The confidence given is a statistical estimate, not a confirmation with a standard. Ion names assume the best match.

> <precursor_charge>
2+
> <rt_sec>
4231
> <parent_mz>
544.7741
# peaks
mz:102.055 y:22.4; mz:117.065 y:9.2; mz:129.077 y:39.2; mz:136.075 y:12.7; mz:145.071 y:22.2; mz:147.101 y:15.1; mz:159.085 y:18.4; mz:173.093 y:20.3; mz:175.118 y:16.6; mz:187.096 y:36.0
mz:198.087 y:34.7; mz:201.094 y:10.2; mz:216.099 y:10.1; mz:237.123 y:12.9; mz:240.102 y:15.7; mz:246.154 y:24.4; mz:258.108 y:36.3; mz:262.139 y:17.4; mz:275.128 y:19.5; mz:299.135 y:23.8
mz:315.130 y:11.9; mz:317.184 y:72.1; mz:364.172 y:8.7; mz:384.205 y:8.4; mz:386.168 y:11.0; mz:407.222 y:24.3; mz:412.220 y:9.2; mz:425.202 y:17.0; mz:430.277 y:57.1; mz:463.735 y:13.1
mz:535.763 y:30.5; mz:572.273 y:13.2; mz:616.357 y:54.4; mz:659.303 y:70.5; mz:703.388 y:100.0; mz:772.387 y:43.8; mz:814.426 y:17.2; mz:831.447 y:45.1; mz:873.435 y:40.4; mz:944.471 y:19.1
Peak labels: 175.118 -> y1 +R, 246.154 -> y2 +A, 430.277 -> y4 +LA, 616.357 -> y5 +W, 703.388 -> y6 +S, 831.447 -> y7 +Q, 258.108 -> b3 +AGE, 386.168 -> b4 +Q, 814.426 -> y7-NH3, 407.222 -> y7-H2O++, 315.130 -> int. GEQ, 102.055 -> immonium E
Leading candidate: AGEQSWLAAR - 90%
Calculated monoisotopic mass: 1087.5411 Da | Cleavages seen: 6 of 9 | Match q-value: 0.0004 | Protein match: C-type lectin domain-containing protein (HPBE_LOCUS14505, A0A3P7ZD72) | Protein positions: 139-148 | Taxon: Heligmosomoides polygyrus | Order not shown by the fragments: A1-E3, L7-A8

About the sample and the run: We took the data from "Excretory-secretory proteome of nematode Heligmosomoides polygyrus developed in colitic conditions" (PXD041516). Sample from Heligmosomoides polygyrus bakeri. L4 larvae collected 6 days post infection, cultured in vitro by sex; excretory-secretory proteins trypsin digested; LC-MS/MS on LTQ Orbitrap Elite (HCD); Mascot search against NCBInr Nematoda. Sample conditions: material: excretory-secretory products; time: L4 stage (6 days post infection). Proteolysis was carried out with trypsin. Acquisition instrument: LTQ Orbitrap Elite.